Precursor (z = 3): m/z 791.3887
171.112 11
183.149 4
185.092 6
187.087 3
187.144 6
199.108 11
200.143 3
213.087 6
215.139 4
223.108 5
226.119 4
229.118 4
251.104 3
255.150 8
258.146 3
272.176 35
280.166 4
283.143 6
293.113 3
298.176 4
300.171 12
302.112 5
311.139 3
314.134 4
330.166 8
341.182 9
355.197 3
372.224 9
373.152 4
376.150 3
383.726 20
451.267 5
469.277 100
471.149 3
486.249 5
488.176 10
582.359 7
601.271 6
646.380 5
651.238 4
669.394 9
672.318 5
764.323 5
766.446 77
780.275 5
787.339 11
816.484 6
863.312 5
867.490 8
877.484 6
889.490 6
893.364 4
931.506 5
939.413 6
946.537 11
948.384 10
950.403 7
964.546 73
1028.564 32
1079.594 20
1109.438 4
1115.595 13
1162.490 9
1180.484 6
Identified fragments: 171.112: int(PT-28), 185.092: int(PS), 187.144: int(TL-28), 199.108: int(PT), 213.087: int(DP), 215.139: int(TL), 226.119: int(PQ), 229.118: int(LD), 258.146: y2-17, 272.176: a2, 280.166: int(PSL-18), 293.113: int(YE), 298.176: int(PSL), 300.171: b2, 302.112: int(WD), 314.134: int(DPT), 330.166: int(TLD), 355.197: y3-17, 372.224: y3, 373.152: int(WDA), 383.726: y7^2, 451.267: y4-18, 469.277: y4, 486.249: b3, 488.176: int(WDAD), 582.359: y5, 601.271: b4, 669.394: y6, 672.318: b5, 766.446: y7, 787.339: b6, 867.490: y8, 946.537: y9-18, 950.403: b7, 964.546: y9, 1162.490: b9-18, 1180.484: b9
Candidate: WIWDADYETLDPTPSLPPQK (confidence 0.99)
Mods: none | Chemical formula: C111H158N24O34 | Precursor mass error: +3.0 ppm | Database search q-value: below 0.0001 | From protein: Programmed cell death protein 2 C-terminal domain-containing protein (SMACR_06052, A0A8S8ZML0) | Organism: Sordaria macrospora | Residues the ladder does not order: W1-I2, E8-T9, L10-D11, P18-K20

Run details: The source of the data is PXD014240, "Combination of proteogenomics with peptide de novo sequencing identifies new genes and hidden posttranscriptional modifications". The sample was taken from Sordaria macrospora. The sample: strain: R19027 (wild type); genotype: wild type; genome: PRJNA391581; material: mycelium; time: 7 days; medium: BMM liquid medium; method: trypsin digestion, pH 8. The enzyme used for digestion was trypsin.